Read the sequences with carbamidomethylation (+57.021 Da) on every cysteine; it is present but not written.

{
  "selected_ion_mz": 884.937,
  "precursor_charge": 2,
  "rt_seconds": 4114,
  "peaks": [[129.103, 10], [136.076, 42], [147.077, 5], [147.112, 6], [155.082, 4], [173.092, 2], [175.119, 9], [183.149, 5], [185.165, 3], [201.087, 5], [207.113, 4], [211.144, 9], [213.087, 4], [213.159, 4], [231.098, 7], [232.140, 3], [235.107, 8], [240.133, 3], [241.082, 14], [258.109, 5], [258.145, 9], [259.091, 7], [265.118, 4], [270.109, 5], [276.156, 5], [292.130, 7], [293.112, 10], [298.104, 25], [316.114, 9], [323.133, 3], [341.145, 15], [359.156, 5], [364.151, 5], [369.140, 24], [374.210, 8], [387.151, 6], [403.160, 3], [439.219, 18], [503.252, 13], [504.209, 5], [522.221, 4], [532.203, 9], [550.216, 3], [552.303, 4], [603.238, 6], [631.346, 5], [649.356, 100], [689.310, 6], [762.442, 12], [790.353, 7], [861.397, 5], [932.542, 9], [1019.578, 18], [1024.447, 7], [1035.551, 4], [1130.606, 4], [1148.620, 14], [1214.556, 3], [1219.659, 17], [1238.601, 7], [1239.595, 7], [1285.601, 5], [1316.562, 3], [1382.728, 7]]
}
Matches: {"EEGAYAESGLIPLYEK": 0.99}
Modified residues: none; Formula: C80H121N17O28; Monoisotopic mass: 1767.8567 Da; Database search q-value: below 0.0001; Species: Myxococcus xanthus
Fragment annotation:
y1-H2O	129.103
Imm-Y	136.076
y1	147.112
internal-AE-CO	173.092
internal-IP-CO	183.149
internal-AE	201.087
internal-AY-CO	207.113
internal-IP	211.144
a2	231.098
internal-AY	235.107
b2-H2O	241.082
internal-EGA	258.109
y2-H2O	258.145
b2	259.091
internal-YE-CO	265.118
y2	276.156
internal-GAY	292.130
internal-YE	293.112
b3-H2O	298.104
b3	316.114
a4	359.156
internal-YAE	364.151
b4-H2O	369.140
internal-PLY	374.210
b4	387.151
y3	439.219
internal-PLYE	503.252
a5	522.221
b5-H2O	532.203
b5	550.216
y4	552.303
b6-H2O	603.238
y5-H2O	631.346
y5	649.356
y6	762.442
y8	932.542
y9	1019.578
y10-H2O	1130.606
y10	1148.620
y11	1219.659
y12	1382.728

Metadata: Sample species: Myxococcus xanthus DK 1622. Conditions of this sample: strain: DK1622 derivative. Proteolysis was carried out with trypsin. Analysis was carried out on Q Exactive.